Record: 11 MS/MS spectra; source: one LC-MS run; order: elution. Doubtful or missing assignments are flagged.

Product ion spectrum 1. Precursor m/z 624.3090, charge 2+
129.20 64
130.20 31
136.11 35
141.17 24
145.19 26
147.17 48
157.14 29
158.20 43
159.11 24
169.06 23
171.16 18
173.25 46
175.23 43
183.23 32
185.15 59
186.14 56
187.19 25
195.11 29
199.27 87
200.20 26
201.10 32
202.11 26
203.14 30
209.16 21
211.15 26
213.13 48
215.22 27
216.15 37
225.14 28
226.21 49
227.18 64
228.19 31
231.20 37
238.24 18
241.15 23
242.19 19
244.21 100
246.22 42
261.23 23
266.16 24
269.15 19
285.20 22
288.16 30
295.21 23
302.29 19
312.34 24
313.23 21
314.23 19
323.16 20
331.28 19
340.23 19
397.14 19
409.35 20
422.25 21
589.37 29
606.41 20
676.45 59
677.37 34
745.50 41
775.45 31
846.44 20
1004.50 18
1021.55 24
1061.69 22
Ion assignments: [(175.23, "y(1) +R"), (246.22, "y(2) +A"), (676.45, "y(6)"), (1021.55, "y(9) +ETD"), (227.18, "b(2) +IL"), (157.14, "y(1)-H2O"), (1004.50, "y(9)-NH3"), (209.16, "b(2)-H2O"), (199.27, "a(2)"), (677.37, "y(6) 13C")]
Proposed peptides:
#1 ILETDAETEAR, probability 60%
#2 another sequence or form, probability 40%

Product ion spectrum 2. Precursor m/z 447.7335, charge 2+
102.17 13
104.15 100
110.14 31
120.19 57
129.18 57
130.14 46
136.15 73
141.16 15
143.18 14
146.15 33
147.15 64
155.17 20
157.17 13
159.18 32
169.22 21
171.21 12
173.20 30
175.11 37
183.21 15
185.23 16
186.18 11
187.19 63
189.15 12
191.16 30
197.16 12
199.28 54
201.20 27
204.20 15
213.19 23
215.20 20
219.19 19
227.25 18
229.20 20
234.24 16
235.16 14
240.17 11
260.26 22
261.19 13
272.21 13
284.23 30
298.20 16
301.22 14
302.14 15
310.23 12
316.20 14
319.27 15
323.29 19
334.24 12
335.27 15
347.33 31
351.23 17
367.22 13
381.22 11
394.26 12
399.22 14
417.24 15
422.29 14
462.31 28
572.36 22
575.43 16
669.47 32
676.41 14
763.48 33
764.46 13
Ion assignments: [(147.15, "y(1) +K"), (260.26, "y(2) +L"), (347.33, "y(3) +S"), (462.31, "y(4) +D"), (575.43, "y(5) +I"), (676.41, "y(6) +T"), (763.48, "y(7) +S"), (219.19, "b(2) +MS"), (129.18, "y(1)-H2O"), (201.20, "b(2)-H2O"), (302.14, "b(3)-H2O"), (191.16, "a(2)"), (764.46, "y(7) 13C")]
Proposed peptides:
#1 MSTIDSLK, probability 98%
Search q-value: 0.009

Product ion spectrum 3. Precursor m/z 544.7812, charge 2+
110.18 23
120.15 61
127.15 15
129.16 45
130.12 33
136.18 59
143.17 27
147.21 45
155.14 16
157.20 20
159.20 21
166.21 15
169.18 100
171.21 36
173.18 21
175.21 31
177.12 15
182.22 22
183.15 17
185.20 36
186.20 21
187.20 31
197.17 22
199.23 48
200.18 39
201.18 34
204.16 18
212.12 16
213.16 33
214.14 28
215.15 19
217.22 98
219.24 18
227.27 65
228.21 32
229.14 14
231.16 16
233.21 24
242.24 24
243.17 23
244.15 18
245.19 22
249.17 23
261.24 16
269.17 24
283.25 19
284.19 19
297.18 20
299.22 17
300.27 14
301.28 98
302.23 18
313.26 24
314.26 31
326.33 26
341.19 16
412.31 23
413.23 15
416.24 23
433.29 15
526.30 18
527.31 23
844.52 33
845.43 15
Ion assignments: -
Proposed peptides: no reliable match

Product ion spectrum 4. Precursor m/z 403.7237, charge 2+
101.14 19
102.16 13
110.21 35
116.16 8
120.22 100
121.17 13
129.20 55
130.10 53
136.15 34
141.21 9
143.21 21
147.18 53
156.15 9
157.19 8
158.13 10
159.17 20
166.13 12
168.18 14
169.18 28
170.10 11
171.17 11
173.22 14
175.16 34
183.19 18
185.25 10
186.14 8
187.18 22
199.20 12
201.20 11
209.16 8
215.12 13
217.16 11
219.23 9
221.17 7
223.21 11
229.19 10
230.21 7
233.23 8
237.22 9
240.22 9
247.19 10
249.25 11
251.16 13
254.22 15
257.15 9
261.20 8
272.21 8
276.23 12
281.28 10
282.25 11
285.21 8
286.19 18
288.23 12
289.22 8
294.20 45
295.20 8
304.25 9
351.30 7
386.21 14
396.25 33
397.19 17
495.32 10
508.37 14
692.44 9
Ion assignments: [(147.18, "y(1) +K"), (294.20, "y(2) +F"), (508.37, "y(4) +DV"), (129.20, "y(1)-H2O"), (276.23, "y(2)-H2O"), (168.18, "b(2)-H2O"), (169.18, "b(2)-NH3"), (281.28, "b(3)-H2O"), (282.25, "b(3)-NH3"), (396.25, "b(4)-H2O"), (495.32, "b(5)-H2O"), (101.14, "a(1)"), (158.13, "a(2)"), (120.22, "immonium F")]
Proposed peptides:
#1 QGIDVFK, probability 70%
#2 another sequence or form, probability 30%

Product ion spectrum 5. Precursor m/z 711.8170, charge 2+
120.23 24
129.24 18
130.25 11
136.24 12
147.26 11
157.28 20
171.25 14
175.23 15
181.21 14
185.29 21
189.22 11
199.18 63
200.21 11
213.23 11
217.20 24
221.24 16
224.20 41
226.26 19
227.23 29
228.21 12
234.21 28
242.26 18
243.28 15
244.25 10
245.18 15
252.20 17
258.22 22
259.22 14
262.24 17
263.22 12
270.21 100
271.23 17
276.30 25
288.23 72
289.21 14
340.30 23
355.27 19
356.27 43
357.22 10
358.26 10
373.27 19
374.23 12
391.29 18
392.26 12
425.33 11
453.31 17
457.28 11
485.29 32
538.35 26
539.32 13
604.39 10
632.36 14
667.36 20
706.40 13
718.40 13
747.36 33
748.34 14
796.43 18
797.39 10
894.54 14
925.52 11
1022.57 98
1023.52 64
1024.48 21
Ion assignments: [(147.26, "y(1) +K"), (276.30, "y(2) +E"), (391.29, "y(3) +D"), (538.35, "y(4) +F"), (667.36, "y(5) +E"), (796.43, "y(6) +E"), (925.52, "y(7) +E"), (1022.57, "y(8) +P"), (217.20, "b(2) +ES"), (288.23, "b(3) +A"), (129.24, "y(1)-H2O"), (258.22, "y(2)-H2O"), (199.18, "b(2)-H2O"), (270.21, "b(3)-H2O"), (189.22, "a(2)"), (373.27, "a(4) or y(3)-H2O"), (120.23, "immonium F"), (539.32, "y(4) 13C"), (797.39, "y(6) 13C"), (1023.52, "y(8) 13C")]
Proposed peptides:
#1 ESAIPEEEFDEK, probability 99%
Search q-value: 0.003

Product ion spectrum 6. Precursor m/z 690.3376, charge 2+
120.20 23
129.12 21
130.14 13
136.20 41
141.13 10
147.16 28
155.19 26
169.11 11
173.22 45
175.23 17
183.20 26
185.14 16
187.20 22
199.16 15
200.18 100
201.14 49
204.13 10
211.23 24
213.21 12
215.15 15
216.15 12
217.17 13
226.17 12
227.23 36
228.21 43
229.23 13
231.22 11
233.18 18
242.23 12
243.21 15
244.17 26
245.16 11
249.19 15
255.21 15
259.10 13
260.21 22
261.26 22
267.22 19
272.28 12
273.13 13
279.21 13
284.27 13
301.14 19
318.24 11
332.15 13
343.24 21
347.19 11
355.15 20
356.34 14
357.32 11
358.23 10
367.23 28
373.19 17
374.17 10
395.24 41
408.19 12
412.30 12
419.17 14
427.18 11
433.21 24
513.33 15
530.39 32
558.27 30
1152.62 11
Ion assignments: [(147.16, "y(1) +K"), (260.21, "y(2) +I"), (373.19, "y(3) +I"), (1152.62, "y(9)"), (228.21, "b(2) +NI"), (129.12, "y(1)-H2O"), (242.23, "y(2)-H2O"), (243.21, "y(2)-NH3"), (211.23, "b(2)-NH3"), (200.18, "a(2)"), (136.20, "immonium Y")]
Proposed peptides:
#1 NIEDYEDQIIK, probability 70%
#2 another sequence or form, probability 30%

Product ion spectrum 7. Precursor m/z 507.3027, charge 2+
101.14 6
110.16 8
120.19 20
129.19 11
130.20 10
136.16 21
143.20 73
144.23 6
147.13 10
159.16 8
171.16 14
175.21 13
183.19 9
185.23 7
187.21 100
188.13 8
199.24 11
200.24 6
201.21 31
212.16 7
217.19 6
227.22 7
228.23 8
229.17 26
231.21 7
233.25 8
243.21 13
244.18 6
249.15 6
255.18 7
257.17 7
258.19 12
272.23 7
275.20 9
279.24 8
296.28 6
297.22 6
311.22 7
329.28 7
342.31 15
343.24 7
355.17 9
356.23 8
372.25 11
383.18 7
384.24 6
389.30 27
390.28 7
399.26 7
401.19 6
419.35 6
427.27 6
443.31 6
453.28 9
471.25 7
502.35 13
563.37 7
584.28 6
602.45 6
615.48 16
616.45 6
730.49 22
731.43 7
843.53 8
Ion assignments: [(147.13, "y(1) +K"), (275.20, "y(2) +Q"), (389.30, "y(3) +N"), (502.35, "y(4) +I"), (615.48, "y(5) +L"), (730.49, "y(6) +D"), (843.53, "y(7) +I"), (171.16, "b(2) +GI"), (399.26, "b(4) +ID"), (129.19, "y(1)-H2O"), (257.17, "y(2)-H2O"), (258.19, "y(2)-NH3"), (372.25, "y(3)-NH3"), (143.20, "a(2)"), (390.28, "y(3) 13C"), (616.45, "y(5) 13C"), (731.43, "y(6) 13C")]
Proposed peptides:
#1 GIIDLINQK, probability 99%
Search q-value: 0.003

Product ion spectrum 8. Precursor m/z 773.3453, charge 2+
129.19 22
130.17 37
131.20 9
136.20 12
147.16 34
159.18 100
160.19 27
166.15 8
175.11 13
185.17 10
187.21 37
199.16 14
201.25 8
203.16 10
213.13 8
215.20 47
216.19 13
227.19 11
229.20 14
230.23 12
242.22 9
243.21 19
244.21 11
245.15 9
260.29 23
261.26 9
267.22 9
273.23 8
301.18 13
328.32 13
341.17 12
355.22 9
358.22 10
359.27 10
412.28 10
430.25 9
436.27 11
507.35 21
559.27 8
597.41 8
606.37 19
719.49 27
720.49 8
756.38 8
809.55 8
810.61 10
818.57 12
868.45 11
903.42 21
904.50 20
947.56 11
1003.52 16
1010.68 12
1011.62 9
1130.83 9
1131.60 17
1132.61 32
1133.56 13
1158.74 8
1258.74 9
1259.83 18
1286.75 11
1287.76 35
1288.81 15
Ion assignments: [(229.20, "y(2) +IP"), (301.18, "b(2) +HY"), (430.25, "b(3) +E"), (559.27, "b(4) +E"), (903.42, "b(7) +TNE"), (1131.60, "b(9) +VE"), (868.45, "y(7)-H2O"), (412.28, "b(3)-H2O"), (756.38, "b(6)-H2O"), (273.23, "a(2)"), (136.20, "immonium Y"), (159.18, "immonium W")]
Proposed peptides:
#1 HYEETNEVEWIP, probability 75%
#2 another sequence or form, probability 25%

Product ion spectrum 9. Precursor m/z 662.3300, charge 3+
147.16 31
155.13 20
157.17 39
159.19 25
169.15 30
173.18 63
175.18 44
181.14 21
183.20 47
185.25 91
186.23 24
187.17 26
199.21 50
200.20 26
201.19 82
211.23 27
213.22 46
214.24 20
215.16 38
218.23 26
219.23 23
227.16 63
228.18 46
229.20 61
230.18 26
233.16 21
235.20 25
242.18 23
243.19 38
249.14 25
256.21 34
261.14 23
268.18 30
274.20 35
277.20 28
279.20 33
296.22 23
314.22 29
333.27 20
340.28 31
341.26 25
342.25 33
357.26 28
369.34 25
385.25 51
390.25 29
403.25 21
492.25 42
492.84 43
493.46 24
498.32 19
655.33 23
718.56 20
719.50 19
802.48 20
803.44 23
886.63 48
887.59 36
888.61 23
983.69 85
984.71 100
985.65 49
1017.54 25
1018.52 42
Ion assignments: [(175.18, "y(1) +R"), (274.20, "y(2) +V"), (403.25, "y(3) +E"), (655.33, "y(5) +HD"), (802.48, "y(6) +F"), (1017.54, "y(8) +NT"), (340.28, "y(8)+++"), (201.19, "b(2) +EA"), (314.22, "b(3) +I"), (157.17, "y(1)-H2O"), (256.21, "y(2)-H2O"), (296.22, "b(3)-H2O"), (173.18, "a(2)")]
Proposed peptides:
#1 EAIEALNNLNTFHDEVR, probability 95%
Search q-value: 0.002

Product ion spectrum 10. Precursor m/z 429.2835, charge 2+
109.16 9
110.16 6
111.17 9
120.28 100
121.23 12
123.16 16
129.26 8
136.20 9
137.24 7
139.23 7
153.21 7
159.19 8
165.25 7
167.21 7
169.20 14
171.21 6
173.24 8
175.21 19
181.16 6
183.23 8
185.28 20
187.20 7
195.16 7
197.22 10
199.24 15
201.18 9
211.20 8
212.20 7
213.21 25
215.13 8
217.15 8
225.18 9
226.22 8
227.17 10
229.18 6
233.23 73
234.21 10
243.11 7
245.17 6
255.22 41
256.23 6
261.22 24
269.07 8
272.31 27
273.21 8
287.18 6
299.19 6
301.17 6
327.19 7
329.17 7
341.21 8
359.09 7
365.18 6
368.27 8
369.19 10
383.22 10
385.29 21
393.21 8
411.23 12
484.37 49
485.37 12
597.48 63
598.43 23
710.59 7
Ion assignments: [(175.21, "y(1) +R"), (272.31, "y(2) +P"), (385.29, "y(3) +I"), (484.37, "y(4) +V"), (597.48, "y(5) +I"), (710.59, "y(6) +L"), (261.22, "b(2) +FL"), (255.22, "y(2)-NH3"), (368.27, "y(3)-NH3"), (243.11, "b(2)-H2O"), (233.23, "a(2)"), (485.37, "y(4) 13C"), (598.43, "y(5) 13C")]
Proposed peptides:
#1 FLIVIPR, probability 98%
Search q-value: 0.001

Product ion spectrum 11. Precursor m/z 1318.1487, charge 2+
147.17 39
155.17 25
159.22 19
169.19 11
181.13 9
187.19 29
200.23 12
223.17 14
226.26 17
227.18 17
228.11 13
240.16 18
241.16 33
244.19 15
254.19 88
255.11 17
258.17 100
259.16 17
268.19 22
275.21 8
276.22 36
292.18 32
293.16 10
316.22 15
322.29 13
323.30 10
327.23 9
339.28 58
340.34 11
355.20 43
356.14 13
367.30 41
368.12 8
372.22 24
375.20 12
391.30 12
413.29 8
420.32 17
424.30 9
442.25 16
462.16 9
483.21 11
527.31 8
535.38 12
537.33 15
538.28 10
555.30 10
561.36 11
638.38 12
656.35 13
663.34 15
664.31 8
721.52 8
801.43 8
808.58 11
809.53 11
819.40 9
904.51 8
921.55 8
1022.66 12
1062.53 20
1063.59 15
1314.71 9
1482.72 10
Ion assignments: -
Proposed peptides: not identified

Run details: Sample organism: Apis mellifera. Protease used: trypsin. Acquired on Orbitrap Exploris 240 with HCD. The fragment scans are low resolution (about ±0.5 m/z).